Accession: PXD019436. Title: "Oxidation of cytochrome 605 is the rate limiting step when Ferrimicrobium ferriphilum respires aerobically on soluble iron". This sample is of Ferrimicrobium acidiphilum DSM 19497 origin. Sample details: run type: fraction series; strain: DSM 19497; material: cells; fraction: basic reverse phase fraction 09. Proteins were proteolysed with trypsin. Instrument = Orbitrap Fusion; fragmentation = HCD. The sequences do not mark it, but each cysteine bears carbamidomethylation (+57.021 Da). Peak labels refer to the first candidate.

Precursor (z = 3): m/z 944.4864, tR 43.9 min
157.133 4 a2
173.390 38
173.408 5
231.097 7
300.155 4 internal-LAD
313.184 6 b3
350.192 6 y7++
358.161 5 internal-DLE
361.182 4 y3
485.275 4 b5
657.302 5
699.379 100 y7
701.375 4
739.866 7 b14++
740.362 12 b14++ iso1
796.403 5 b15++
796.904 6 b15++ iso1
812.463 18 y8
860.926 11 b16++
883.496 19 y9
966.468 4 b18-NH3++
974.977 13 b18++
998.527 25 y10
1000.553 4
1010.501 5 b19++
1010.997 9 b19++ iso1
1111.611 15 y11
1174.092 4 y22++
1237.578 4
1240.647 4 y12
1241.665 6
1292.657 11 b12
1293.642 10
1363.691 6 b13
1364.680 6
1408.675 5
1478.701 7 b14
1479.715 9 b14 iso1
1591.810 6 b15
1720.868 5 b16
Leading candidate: ALQATGEEEHLLADLELDALPAGLGER, fairly confident
Chemical formula: C122H199N33O44; Precursor error: +0.9 ppm; Intensity explained: 78%; Protein match: VWFA domain-containing protein (FEAC_18880, A0A0D8FTX2); Protein positions: 100-126